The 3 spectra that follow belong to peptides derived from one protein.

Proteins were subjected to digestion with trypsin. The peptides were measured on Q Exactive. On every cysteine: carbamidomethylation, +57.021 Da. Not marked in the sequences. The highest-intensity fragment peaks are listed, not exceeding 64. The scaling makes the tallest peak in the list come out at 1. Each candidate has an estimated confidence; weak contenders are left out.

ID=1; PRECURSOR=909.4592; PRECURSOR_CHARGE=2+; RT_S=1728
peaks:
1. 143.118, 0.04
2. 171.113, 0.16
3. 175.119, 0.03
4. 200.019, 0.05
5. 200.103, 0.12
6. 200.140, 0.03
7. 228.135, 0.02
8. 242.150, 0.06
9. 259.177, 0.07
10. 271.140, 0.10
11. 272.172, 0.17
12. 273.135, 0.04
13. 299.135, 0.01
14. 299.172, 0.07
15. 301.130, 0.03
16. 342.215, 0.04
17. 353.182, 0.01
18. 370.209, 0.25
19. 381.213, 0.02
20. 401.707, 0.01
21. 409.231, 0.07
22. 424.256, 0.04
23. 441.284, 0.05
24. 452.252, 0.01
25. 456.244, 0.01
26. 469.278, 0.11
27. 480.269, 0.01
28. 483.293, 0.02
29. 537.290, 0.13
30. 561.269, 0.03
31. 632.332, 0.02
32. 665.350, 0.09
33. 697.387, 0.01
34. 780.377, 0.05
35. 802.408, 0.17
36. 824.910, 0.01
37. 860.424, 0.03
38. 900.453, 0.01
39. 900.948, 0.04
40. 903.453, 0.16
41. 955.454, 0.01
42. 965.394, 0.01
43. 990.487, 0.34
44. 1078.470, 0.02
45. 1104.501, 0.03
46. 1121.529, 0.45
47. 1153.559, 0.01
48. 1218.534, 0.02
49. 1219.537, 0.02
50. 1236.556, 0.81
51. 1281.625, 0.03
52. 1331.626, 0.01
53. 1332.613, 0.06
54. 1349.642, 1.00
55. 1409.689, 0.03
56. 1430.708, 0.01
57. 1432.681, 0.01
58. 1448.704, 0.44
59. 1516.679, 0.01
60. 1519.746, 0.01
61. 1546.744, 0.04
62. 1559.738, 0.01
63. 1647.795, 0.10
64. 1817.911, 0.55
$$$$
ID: VAAQVIDMSTHQGAHPR
Probability: 0.99
Peak annotations:
1349.642	y12
1236.556	y11
1817.911	precursor
1121.529	y10
1448.704	y13
990.487	y9
370.209	b4
802.408	y7
272.172	y2
171.113	b2
903.453	y8
537.290	y5
200.103	int. AQ
469.278	b5
271.140	int. AAQ
1647.795	y15
665.350	y6
409.231	y3
299.172	int. AQV
1332.613	y12-NH3
242.150	b3
441.284	a5
780.377	y14-NH3++
1546.744	b15
900.948	precursor-NH3++
143.118	a2
342.215	a4
561.269	y10++
1281.625	b12
175.119	y1
200.140	int. QV-CO
1409.689	b14
1104.501	y10-NH3
1219.537	y11-NH3
1218.534	y11-H2O
228.135	int. QV
1153.559	b11
353.182	b4-NH3
900.453	precursor-H2O++
697.387	b7
1331.626	y12-H2O
1430.708	y13-H2O
1559.738	y14-NH3
452.252	b5-NH3
456.244	int. QVID
480.269	y4

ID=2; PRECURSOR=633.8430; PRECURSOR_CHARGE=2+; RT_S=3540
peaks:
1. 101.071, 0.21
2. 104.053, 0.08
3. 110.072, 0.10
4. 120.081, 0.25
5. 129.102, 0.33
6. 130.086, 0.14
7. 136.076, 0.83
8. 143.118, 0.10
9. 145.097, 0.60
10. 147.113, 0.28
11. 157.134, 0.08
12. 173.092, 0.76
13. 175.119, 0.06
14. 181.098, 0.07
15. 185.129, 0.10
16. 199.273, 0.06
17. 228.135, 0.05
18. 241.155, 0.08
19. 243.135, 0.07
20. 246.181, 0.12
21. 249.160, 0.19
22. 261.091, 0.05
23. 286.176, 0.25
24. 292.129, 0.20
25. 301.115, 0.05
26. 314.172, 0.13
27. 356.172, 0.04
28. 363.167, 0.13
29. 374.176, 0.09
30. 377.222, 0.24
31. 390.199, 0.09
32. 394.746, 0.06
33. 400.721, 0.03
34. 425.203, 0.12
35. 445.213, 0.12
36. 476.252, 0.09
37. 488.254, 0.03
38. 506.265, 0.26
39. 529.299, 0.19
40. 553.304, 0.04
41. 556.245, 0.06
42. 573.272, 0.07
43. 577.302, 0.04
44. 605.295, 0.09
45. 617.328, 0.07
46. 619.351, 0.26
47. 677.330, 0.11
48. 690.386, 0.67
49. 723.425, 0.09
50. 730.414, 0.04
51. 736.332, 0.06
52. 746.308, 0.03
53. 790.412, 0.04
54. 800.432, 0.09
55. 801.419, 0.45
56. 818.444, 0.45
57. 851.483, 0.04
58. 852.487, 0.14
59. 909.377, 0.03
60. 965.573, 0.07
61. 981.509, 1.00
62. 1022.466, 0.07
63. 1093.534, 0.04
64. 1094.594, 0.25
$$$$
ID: TAIYQALEMVK
Probability: 0.99
Peak annotations:
981.509	y8
136.076	Imm-Y
173.092	b2
690.386	y6
145.097	a2
818.444	y7
801.419	y7-NH3
129.102	y1-H2O
147.113	y1
506.265	y4
619.351	y5
286.176	b3
1094.594	y9
377.222	y3
101.071	Imm-Q
292.129	int. YQ
130.086	y1-NH3
363.167	int. YQA
314.172	int. ALE
246.181	y2
445.213	int. ALEM
185.129	int. AI
800.432	y7-H2O
374.176	int. LEM
476.252	int. AIYQ
157.134	int. AI-CO
104.053	Imm-M
243.135	int. LE
261.091	int. EM
577.302	b5
400.721	y7-H2O++
488.254	y4-H2O

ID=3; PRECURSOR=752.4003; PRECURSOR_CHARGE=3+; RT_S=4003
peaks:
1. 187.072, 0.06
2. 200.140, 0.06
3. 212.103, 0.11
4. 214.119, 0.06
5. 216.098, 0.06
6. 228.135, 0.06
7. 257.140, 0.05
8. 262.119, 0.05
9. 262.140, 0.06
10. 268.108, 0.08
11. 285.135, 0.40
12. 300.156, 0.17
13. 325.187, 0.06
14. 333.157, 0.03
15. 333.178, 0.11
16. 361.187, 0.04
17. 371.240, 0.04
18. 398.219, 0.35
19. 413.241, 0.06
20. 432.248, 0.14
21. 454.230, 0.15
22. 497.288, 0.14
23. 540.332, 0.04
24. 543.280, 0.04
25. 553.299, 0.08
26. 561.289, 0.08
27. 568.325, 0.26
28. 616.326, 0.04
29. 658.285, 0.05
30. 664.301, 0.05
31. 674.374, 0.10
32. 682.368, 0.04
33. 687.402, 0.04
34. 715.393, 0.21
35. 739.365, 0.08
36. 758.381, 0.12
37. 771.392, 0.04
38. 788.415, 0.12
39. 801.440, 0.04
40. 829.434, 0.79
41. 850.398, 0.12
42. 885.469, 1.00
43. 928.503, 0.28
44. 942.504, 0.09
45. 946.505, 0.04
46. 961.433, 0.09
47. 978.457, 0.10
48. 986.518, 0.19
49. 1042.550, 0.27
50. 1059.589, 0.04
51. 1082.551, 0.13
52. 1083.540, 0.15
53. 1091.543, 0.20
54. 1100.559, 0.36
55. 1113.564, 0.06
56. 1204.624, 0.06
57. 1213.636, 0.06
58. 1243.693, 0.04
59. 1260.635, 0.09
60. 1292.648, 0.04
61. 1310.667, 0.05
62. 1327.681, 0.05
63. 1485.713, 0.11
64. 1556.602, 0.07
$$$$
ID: FHLVAFNVNLNTPNLEVADK
Probability: 0.99
Peak annotations:
885.469	y8
829.434	b7
285.135	b2
1100.559	y10
398.219	b3
928.503	b8
1042.550	b9
568.325	b5
715.393	b6
986.518	y9
1083.540	y10-NH3
454.230	int. PNLE
497.288	b4
432.248	y4
1082.551	y10-H2O
788.415	y7
333.178	y3
212.103	int. PN
674.374	y6
561.289	y5
553.299	int. PNLEV
325.187	int. PNL
262.140	y2
200.140	int. NL-CO
1213.636	y11
228.135	int. NL
214.119	int. NV
216.098	int. NT
257.140	a2
262.119	int. FN
1327.681	y12
1310.667	y12-NH3
801.440	a7
361.187	int. FNV
687.402	a6
540.332	a5
543.280	y5-H2O
771.392	y7-NH3
333.157	int. AFN
Another precursor seems to contribute: DALLLQSVEQMEK (2+), giving b2 187.072, b3 300.156, b4 413.241, y5 664.301, y7 850.398, y8 978.457, y9 1091.543, y10 1204.624

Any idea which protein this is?
glutamate formimidoyltransferase (ftcD, A0A0B7GVZ6, Treponema phagedenis).

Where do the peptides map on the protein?
VAAQVIDMSTHQGAHPR (67-83), FHLVAFNVNLNTPNLEVADK (178-197), TAIYQALEMVK (237-247).

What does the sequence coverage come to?
48 of the 297 residues, or 16%.